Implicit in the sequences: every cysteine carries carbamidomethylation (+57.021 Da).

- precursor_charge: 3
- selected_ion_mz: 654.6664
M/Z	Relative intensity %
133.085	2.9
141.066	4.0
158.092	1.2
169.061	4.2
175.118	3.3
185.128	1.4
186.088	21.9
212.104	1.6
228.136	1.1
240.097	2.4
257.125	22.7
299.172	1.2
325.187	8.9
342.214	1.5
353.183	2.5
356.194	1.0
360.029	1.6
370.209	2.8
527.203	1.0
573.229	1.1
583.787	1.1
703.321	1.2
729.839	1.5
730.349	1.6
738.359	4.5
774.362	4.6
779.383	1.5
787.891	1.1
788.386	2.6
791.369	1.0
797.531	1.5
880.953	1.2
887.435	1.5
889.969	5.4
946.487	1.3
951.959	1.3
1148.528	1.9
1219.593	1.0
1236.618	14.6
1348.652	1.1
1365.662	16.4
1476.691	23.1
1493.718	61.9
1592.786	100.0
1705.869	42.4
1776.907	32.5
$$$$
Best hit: ANALVQEANFLAEEMRR, very high
Modifications: none
Chemical formula: C83H136N26O27S
Calculated mass: 1960.9789 Da
Precursor error: -0.8 ppm
Explained intensity: 90%
Backbone bonds with an ion: 7 of 16
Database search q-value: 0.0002
Stretches of unproven order: A1-N2, A8-R16
Assignments:
  175.118 y1+ +R
  1236.618 y10+
  1365.662 y11+ +E
  1493.718 y12+ +Q
  1592.786 y13+ +V
  1705.869 y14+ +L
  1776.907 y15+ +A
  186.088 b2+ +AN
  257.125 b3+ +A
  370.209 b4+ +L
  703.321 y5-NH3+
  774.362 y6-NH3+
  887.435 y7-NH3+
  1219.593 y10-NH3+
  1476.691 y12-NH3+
  738.359 y12-H2O++
  787.891 y13-H2O++
  788.386 y13-NH3++
  169.061 b2-NH3+
  240.097 b3-NH3+
  353.183 b4-NH3+
  158.092 a2+
  342.214 a4+
  185.128 int AL
  228.136 int VQ
  299.172 int NAL

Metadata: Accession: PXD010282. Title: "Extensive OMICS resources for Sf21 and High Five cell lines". Species listed for the study: Spodoptera frugiperda and Trichoplusia ni. Experimental condition: strain: High Five; material: cells; extract: tryptic peptides, high pH reversed-phase prefractionated; method: MaxQuant Andromeda peak list, HCD FTMS. Proteolysis: trypsin. Charge deconvolution was applied to those fragments whose charge was readable.